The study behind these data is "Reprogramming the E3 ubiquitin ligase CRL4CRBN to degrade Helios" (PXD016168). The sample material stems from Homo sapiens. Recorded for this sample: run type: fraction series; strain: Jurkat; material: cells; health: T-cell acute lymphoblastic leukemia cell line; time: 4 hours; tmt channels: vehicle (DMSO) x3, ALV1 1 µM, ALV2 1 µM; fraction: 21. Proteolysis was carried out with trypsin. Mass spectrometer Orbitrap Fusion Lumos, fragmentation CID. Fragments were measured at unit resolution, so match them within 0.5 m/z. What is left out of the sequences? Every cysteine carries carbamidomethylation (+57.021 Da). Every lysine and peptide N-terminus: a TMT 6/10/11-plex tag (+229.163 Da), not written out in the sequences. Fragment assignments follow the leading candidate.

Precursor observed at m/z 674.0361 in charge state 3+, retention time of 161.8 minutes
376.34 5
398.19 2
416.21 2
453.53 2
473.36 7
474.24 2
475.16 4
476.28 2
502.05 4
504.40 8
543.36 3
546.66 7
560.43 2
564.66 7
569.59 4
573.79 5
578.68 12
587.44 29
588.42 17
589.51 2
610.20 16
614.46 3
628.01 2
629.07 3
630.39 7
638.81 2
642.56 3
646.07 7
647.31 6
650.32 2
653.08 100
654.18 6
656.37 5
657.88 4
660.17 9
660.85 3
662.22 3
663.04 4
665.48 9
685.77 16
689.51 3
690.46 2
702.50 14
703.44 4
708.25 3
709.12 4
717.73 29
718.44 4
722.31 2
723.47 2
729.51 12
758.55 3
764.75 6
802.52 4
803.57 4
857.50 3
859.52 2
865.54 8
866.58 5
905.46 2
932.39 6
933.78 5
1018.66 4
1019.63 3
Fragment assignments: 376.34 = y1, 587.44 = y3, 702.50 = y4, 865.54 = y5, 543.36 = b3, 630.39 = b4, 758.55 = b5, 905.46 = b6, 1018.66 = b7, 578.68 = b8^2, 660.17 = b9^2, 717.73 = b10^2, 473.36 = y2-NH3, 474.24 = y2-NH3 isotope, 703.44 = y4 isotope, 866.58 = y5 isotope, 1019.63 = b7 isotope
Best hit: SLLSQM(+15.99)LHYDPNK - very high, 99%
Mods: oxidation on M6; Theoretical neutral mass: 2019.0865 Da; Error: -0.0 ppm; Protein match: Cyclin-dependent kinase 2 (CDK2, P24941); Position in protein: 261-273; Protein's organism: Homo sapiens